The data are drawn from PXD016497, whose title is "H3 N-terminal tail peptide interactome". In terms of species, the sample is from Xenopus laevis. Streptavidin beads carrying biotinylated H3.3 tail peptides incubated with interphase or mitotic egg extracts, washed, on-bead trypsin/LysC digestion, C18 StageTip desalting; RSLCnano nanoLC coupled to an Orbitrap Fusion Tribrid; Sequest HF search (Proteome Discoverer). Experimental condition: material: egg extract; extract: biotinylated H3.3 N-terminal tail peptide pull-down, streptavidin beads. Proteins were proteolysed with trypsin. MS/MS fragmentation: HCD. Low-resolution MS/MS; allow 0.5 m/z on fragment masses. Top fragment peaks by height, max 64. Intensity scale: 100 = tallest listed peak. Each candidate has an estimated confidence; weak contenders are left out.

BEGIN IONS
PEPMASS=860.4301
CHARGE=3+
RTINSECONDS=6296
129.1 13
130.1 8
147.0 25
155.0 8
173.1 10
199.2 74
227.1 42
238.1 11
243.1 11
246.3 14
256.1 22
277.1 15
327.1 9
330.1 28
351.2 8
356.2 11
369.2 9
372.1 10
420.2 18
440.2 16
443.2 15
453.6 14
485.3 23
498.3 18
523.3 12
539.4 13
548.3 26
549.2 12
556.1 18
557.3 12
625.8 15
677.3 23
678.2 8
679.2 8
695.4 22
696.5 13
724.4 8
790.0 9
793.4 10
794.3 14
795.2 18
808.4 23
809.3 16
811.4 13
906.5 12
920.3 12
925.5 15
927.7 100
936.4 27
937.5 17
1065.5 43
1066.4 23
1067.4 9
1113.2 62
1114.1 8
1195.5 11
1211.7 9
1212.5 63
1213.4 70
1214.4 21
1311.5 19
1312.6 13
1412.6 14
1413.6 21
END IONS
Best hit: IIEEAPASIATATVFEQMEQCAVK (very strong)
Mods: none
Formula: C112H183N27O38S2
Precursor error: +1.0 ppm
Share of listed intensity explained: 46%
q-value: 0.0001
Precursor neutral mass: 2578.268 Da
Fragment ions: y1-H2O+ = 129.1, y1+ = 147.0, a2+ = 199.2, b2+ = 227.1, y2+ = 246.3, b3+ = 356.2, y4+ = 420.2, b4+ = 485.3, y5+ = 548.3, y5+ isotope = 549.2, b13-H2O++ = 625.8, y6+ = 677.3, y6+ isotope = 678.2, b7+ = 724.4, y7+ = 808.4, b8+ = 811.4, b9-H2O+ = 906.5, y8+ = 936.4, y8+ isotope = 937.5, y9+ = 1065.5, y9+ isotope = 1066.4, y10-NH3+ = 1195.5, y10+ = 1212.5, y11+ = 1311.5, y11+ isotope = 1312.6, y12+ = 1412.6